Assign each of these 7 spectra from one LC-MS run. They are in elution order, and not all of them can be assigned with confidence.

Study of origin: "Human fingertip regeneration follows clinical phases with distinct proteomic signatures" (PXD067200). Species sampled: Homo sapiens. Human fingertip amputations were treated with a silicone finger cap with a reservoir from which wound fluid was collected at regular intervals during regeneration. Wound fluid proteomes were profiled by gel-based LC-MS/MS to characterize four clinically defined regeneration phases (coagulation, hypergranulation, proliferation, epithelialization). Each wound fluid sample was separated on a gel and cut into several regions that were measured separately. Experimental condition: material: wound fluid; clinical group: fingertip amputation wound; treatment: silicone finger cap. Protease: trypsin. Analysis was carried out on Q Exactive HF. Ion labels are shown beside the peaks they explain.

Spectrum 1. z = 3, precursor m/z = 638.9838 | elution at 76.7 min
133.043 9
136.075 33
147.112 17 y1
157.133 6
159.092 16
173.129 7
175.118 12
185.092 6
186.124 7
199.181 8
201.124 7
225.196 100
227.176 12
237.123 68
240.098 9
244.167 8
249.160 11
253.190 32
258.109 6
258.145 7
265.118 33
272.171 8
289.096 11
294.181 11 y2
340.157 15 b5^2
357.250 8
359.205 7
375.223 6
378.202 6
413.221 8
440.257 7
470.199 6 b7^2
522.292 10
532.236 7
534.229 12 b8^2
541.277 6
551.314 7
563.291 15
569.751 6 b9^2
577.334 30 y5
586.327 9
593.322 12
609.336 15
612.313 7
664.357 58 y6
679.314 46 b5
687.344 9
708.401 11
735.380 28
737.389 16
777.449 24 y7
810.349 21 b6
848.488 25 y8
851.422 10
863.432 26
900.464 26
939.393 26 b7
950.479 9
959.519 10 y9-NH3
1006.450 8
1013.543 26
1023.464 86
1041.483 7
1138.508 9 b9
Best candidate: [+27.9949]-HRLEDMEQALSPSVFK - fair
Measured neutral mass: 1913.930 Da

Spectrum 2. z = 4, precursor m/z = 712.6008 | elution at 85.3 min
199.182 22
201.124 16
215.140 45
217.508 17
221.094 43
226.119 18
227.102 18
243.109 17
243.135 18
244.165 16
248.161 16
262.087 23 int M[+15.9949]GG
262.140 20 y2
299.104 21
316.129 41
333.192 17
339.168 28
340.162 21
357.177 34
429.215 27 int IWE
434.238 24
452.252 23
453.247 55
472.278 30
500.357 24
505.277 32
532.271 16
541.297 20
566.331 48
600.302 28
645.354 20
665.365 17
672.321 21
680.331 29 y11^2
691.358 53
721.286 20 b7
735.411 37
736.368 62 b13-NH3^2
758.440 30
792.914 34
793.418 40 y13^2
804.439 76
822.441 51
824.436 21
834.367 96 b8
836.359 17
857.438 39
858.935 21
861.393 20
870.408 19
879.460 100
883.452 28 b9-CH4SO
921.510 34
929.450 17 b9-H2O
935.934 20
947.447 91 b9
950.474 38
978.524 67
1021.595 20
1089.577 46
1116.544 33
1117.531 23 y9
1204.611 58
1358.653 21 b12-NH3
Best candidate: SM[+15.9949]GGKEDLIWELLNQAQEHFGK[+58.0055]DK - speculative
Measured neutral mass: 2846.374 Da

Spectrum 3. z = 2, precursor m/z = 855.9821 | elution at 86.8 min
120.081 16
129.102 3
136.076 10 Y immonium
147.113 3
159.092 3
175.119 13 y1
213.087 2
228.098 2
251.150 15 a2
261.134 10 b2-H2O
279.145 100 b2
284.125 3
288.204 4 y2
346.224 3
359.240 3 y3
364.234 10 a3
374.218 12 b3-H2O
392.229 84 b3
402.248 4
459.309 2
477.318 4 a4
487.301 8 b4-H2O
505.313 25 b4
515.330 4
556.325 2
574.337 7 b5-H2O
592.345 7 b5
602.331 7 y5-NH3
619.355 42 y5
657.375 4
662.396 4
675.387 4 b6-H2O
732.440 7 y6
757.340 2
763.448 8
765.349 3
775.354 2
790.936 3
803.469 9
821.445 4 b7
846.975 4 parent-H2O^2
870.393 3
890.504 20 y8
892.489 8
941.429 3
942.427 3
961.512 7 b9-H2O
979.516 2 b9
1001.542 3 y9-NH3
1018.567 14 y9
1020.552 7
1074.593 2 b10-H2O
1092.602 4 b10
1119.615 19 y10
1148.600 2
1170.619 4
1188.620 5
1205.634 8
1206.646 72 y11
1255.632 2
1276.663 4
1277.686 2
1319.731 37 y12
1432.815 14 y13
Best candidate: [+27.9949]-IHLISTQSAIPYALR - good
Cleavages seen: 11 of 14
From protein: Fibrinogen gamma chain (FGG, P02679)
Measured neutral mass: 1709.950 Da

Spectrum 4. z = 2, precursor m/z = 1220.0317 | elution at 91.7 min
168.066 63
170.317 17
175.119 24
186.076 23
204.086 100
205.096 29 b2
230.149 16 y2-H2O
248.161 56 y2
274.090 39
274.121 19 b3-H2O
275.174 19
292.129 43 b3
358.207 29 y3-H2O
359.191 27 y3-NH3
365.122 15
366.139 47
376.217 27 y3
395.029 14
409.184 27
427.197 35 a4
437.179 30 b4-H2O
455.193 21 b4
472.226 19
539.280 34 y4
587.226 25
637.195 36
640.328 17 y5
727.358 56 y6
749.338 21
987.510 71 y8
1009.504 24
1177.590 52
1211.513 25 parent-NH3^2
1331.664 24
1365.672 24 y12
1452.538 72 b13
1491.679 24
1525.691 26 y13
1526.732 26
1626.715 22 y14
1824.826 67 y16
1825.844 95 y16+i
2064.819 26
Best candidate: FGSYC[+57.0215]PTTC[+57.0215]GIADFLSTYQTK with a sodium ion in place of a proton (+21.982 Da); the site is not settled - good
From protein: Fibrinogen gamma chain (FGG, P02679)
Measured neutral mass: 2438.049 Da

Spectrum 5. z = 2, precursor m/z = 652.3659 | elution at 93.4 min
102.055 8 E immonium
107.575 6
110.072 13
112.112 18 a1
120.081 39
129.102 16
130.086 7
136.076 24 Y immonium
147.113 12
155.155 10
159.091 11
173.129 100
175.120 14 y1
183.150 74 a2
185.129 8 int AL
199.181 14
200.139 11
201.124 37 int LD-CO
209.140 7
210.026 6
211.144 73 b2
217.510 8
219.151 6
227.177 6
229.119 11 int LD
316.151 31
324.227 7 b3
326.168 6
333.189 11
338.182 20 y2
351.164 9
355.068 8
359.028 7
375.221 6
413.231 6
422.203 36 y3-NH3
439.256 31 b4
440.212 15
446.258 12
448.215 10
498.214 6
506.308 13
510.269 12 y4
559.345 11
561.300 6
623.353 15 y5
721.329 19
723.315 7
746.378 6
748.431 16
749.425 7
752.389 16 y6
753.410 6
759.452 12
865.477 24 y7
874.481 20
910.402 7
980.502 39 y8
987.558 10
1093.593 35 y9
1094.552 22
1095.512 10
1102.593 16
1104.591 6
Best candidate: [+26.0157]-LALDLEIATYR - fair / [+26.0157]-LALDIEIATYR - speculative
These differ only by I and L, which have the same mass.
Measured neutral mass: 1302.717 Da

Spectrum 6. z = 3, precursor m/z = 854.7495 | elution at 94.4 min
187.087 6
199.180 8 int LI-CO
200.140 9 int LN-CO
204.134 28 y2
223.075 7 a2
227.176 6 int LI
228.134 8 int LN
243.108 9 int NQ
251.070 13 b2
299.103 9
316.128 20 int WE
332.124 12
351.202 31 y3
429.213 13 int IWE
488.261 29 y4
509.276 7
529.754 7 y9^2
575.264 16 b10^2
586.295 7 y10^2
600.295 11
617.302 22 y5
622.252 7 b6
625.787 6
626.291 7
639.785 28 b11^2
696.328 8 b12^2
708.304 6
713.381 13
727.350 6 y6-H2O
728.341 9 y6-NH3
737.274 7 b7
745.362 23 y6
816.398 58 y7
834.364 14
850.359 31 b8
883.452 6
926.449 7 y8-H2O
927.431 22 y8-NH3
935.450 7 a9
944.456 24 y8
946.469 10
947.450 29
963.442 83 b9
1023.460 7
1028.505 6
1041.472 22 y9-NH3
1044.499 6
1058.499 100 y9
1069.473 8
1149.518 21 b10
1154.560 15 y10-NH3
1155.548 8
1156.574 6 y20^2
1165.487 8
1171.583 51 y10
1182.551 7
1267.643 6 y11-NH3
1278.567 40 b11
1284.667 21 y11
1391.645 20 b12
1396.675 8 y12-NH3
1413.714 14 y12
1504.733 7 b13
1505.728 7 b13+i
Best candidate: SM[+31.9898]GGKEDLIWELLNQAQEHFGK - good
Cleavages seen: 16 of 21
From protein: Serotransferrin (TF, P02787)
Measured neutral mass: 2561.227 Da

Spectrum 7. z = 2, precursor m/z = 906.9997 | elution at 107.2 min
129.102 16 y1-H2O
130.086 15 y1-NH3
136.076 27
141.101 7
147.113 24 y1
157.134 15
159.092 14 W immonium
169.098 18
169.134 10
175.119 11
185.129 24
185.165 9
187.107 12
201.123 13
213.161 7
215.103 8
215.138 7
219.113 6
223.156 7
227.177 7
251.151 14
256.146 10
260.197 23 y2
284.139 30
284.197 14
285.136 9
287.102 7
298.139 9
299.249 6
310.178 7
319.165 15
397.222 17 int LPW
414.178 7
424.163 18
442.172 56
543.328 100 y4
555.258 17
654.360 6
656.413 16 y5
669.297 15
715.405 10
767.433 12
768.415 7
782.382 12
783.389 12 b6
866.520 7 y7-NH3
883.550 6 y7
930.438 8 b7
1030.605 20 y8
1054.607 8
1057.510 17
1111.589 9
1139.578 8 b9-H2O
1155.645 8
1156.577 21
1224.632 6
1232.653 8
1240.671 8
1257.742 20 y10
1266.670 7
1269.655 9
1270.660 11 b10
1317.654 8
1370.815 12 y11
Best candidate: [+43.0058]-DFHINLFQVLPWLK - fair
Measured neutral mass: 1811.985 Da